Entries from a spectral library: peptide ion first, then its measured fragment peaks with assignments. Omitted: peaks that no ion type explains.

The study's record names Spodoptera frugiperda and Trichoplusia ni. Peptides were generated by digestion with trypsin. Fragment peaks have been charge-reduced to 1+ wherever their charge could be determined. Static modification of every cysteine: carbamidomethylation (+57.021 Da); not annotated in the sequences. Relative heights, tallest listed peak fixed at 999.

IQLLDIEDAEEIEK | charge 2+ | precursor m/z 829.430
129.102 14 y1-H2O
147.113 39 y1
199.180 43 internal LL-CO
201.124 34 internal LD-CO
214.156 85 a2
225.124 159 b2-NH3
227.176 39 internal LL
229.119 40 internal LD
242.150 999 b2
258.145 56 y2-H2O
276.155 71 y2
316.115 39 internal EDA
330.130 37 internal AEE
338.209 38 b3-NH3
342.202 91 internal LLD
355.234 428 b3
358.162 17 internal DIE
389.240 85 y3
440.323 13 a4
445.158 70 internal EDAE
468.319 17 b4
470.264 68 internal QLLD
500.272 32 y4-H2O
518.282 158 y4
583.344 58 b5
629.317 15 y5-H2O
647.326 69 y5
718.364 198 y6
833.391 205 y7
944.423 50 y8-H2O
962.434 343 y8
1075.515 274 y9
1172.540 16 y10-H2O
1190.543 684 y10
1398.702 16 y12-H2O
1416.713 686 y12
1526.766 82 y13-H2O
1527.744 68 y13-NH3
Match probability: 99%

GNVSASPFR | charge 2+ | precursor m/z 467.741
120.081 38 imm. F
155.046 108 b2-NH3
159.113 11 internal VS-CO
172.072 431 b2
175.119 66 y1
187.108 16 internal VS
243.146 37 a3
271.140 63 b3
341.147 50 b4-NH3
401.230 11 y3-H2O
402.212 79 y3-NH3
419.240 83 y3
489.241 11 y4-NH3
506.272 257 y4
577.308 420 y5
646.331 48 y6-H2O
664.342 999 y6
745.401 12 y7-H2O
763.412 195 y7
Match probability: 99%

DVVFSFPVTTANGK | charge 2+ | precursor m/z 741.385
120.081 56 imm. F
129.103 106 y1-H2O
155.082 27 internal TA-H2O
173.092 117 internal TA
187.108 223 a2
215.103 410 b2
219.148 58 internal VF-CO
247.145 31 internal VF
314.171 315 b3
334.178 21 internal VFS
389.214 27 y4
394.220 21 y8²⁺
461.237 75 b4
467.754 28 y9²⁺
490.261 74 y5
530.263 87 b5-H2O
548.275 30 b5
591.312 119 y6
677.337 18 b6-H2O
769.421 24 y8-H2O
770.414 31 y8-NH3
787.432 999 y8
934.503 315 y9
1004.513 21 y10-NH3
1021.530 542 y10
1151.560 21 y11-NH3
1168.598 535 y11
1267.661 78 y12
Match probability: 99%

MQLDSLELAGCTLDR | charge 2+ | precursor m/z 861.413
175.119 248 y1
214.154 38 internal QL-CO
232.111 38 a2
242.150 34 internal QL
243.080 140 b2-NH3
243.133 31 internal LE
260.107 737 b2
298.139 32 internal LDS-H2O
316.150 55 internal LDS
373.191 62 b3
445.196 32 internal DSLE
488.219 49 b4
664.304 53 y5
721.328 647 y6
786.882 50 y14-H2O²⁺
792.366 803 y7
905.452 802 y8
1016.487 113 y9-H2O
1017.471 34 y9-NH3
1034.498 877 y9
1147.575 386 y10
1234.609 653 y11
1331.628 44 y12-H2O
1349.635 999 y12
1462.717 977 y13
1573.758 51 y14-NH3
Match probability: 99%